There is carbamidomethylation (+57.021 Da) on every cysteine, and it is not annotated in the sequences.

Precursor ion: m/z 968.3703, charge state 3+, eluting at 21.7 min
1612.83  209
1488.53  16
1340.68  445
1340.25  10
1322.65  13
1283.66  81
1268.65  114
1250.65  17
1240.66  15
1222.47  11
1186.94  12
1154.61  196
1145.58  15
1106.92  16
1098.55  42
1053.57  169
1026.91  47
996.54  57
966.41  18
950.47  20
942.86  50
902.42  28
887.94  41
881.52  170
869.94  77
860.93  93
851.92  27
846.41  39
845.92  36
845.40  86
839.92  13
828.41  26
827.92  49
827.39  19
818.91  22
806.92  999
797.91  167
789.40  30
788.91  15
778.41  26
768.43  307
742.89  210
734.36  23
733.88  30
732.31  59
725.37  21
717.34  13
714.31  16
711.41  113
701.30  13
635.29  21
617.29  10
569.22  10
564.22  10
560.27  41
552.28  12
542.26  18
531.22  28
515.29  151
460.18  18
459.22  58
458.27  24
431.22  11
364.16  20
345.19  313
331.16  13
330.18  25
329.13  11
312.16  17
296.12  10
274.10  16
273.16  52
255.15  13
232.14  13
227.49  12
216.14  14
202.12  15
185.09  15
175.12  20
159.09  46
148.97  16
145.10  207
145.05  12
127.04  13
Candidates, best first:
1. SGEWACCPAPEAVCCSDHQHCCPK: 0.90
Elemental formula: C115H171N37O40S6
Calculated mass: 2902.0808 Da
Backbone bonds with an ion: 10 of 23
Neutral mass: 2902.089 Da
Residues the ladder does not order: S1-E3, P8-A9, P10-V13, C14-D17, H18-Q19, C21-K24
Peak labels: y(4) = 564.22, y(5) = 701.30, y(7) = 966.41, y(11) = 1488.53, y(15)²⁺ = 942.86, y(17)²⁺ = 1026.91, y(18)²⁺ = 1106.92, y(19)²⁺ = 1186.94, y(20)²⁺ = 1222.47, b(3) = 274.10, b(4) = 460.18, b(5) = 531.22, imm. W = 159.09

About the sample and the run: The sample derives from Bos taurus. Experimental condition: strain: Holstein; material: rumen epithelium. The peptides come from proteins digested with trypsin. Acquisition details: instrument Q Exactive HF, fragmentation HCD.